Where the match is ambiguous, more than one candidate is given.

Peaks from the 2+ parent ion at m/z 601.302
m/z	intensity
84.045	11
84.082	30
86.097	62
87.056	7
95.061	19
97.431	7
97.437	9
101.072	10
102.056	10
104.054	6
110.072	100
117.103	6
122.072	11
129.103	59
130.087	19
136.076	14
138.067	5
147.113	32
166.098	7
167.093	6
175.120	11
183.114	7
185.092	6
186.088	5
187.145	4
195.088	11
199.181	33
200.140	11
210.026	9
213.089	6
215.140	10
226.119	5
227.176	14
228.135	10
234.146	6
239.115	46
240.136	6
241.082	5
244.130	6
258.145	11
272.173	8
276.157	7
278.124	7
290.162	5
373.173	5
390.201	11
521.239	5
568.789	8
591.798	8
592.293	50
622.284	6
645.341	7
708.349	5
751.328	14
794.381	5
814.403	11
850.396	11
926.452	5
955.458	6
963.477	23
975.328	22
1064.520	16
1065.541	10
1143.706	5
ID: HTLVETMNEK, probability 99%
Mods: none; Theoretical neutral mass: 1200.5809 Da; Bonds covered: 9 of 9; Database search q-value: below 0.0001; Source protein: Proliferation marker protein Ki-67 (Mki67, E9PVX6); Residues: 822-831; Species: Mus musculus; Neutral mass: 1200.589 Da
Fragment annotation:
y1	147.113
y2	276.157
y3	390.201
y4	521.239
y5	622.284
y6	751.328
y7	850.396
y8	963.477
y9	1064.520
b2	239.115
b8	926.452
y1-H2O	129.103
y1-NH3	130.087
y2-H2O	258.145
y3-NH3	373.173
b7-H2O	794.381
precursor-H2O 2+	592.293
internal TL-CO	187.145
internal TL	215.140
Imm-E-H2O	84.045
Imm-K-NH3	84.082
Imm-L/I	86.097
Imm-N	87.056
Imm-E	102.056
Imm-M	104.054
Imm-H	110.072

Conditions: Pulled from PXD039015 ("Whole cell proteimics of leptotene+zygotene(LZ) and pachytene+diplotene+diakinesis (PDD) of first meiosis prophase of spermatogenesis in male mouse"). The sample was taken from Mus musculus. Peptides were generated by digestion with trypsin. Acquired on Q Exactive Plus with HCD.